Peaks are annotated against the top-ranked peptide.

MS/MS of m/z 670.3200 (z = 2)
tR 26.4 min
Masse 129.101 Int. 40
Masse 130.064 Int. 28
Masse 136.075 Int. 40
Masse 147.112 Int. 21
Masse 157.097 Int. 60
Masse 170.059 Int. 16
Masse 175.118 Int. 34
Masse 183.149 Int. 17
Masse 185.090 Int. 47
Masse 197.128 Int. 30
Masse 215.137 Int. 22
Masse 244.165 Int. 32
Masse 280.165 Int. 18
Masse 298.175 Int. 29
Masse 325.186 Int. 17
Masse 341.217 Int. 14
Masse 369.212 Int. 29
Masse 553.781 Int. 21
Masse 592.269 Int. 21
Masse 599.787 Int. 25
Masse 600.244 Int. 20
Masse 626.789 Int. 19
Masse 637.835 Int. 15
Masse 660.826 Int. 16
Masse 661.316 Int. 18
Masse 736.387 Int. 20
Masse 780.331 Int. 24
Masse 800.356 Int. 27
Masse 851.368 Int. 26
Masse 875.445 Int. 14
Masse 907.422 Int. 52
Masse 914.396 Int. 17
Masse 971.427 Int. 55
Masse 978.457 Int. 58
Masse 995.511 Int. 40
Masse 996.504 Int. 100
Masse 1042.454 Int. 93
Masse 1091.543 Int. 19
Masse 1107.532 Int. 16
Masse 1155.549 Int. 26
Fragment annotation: 1042.45 -> y9, 157.10 -> a2, 978.46 -> y9-CH4SO, 971.43 -> y8, 907.42 -> y8-CH4SO, 185.09 -> b2, 136.08 -> imm. Y, 175.12 -> y1, 369.21 -> b4, 298.18 -> b3, 800.36 -> y6, 1155.55 -> y10, 600.24 -> y4, 1091.54 -> y10-CH4SO, 661.32 -> precursor-H2O++, 280.17 -> b3-H2O, 914.40 -> y7, 341.22 -> a4
Proposed sequence: SPIAGNSIYM[+15.9949]DR (99%)
Mods: oxidation on M10
Chemical formula: C56H90N16O20S
Theoretical neutral mass: 1338.6238 Da
Intensity explained: 53%
Backbone bonds with an ion: 7 of 11
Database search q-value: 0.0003
Protein match: Probable oligoribonuclease (C08B6.8, Q17819)
Protein positions: 109-120
Neutral mass: 1338.625 Da

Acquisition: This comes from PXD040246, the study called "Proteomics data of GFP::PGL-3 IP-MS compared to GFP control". The sample material stems from Caenorhabditis elegans. Sample conditions: material: embryos; treatment: heat stress (26 °C); extract: GFP-Trap immunoprecipitation. The proteins had been digested by trypsin. Measured on Orbitrap Exploris 480 (HCD).